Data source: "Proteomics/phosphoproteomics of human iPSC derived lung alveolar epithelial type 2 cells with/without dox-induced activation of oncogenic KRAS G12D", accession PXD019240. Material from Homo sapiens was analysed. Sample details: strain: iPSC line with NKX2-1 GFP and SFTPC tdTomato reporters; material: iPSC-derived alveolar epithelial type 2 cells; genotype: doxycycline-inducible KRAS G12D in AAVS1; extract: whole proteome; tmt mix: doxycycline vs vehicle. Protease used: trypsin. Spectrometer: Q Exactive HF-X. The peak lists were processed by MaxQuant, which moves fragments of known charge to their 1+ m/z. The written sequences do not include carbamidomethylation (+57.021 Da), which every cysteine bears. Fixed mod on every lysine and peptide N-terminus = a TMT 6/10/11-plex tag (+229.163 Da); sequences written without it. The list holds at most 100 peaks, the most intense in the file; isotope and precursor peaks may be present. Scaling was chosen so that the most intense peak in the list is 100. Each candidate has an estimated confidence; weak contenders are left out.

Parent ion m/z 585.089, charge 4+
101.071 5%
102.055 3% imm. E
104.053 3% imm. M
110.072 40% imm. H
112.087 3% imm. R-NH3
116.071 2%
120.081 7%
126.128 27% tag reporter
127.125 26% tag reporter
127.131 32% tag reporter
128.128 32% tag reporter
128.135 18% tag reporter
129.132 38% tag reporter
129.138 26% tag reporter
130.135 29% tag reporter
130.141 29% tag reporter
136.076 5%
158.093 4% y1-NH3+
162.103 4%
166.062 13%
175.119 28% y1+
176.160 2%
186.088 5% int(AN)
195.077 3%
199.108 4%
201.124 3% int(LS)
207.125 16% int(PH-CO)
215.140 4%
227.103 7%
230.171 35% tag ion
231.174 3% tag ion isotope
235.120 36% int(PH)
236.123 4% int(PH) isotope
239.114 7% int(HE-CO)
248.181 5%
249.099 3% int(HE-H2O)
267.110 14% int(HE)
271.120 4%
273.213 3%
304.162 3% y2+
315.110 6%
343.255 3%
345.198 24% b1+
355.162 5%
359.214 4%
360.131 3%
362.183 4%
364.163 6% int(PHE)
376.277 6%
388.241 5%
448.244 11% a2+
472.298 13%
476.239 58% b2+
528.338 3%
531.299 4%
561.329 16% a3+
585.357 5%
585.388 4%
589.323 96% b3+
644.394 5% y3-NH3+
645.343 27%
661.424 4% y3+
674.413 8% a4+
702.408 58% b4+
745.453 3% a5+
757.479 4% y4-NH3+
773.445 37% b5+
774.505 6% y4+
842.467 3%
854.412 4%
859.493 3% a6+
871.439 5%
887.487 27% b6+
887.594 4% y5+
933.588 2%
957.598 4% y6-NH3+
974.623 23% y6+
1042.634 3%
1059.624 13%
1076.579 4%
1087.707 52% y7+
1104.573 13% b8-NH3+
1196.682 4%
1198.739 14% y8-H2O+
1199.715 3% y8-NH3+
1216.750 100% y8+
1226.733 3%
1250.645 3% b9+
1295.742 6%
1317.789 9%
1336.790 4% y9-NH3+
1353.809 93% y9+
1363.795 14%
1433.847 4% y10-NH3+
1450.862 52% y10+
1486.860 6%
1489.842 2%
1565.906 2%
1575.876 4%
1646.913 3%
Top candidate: DMLLANPHELSLLKER 0.99
Modified residues: only the fixed ones | Elemental formula: C98[13C]8H179N25[15N]2O29S | Theoretical neutral mass: 2336.3292 Da | Explained intensity: 83% | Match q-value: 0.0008 | Protein match: Protein DDI1 homolog 2 (DDI2, Q5TDH0) | Observed mass: 2336.327 Da | Stretches of unproven order: none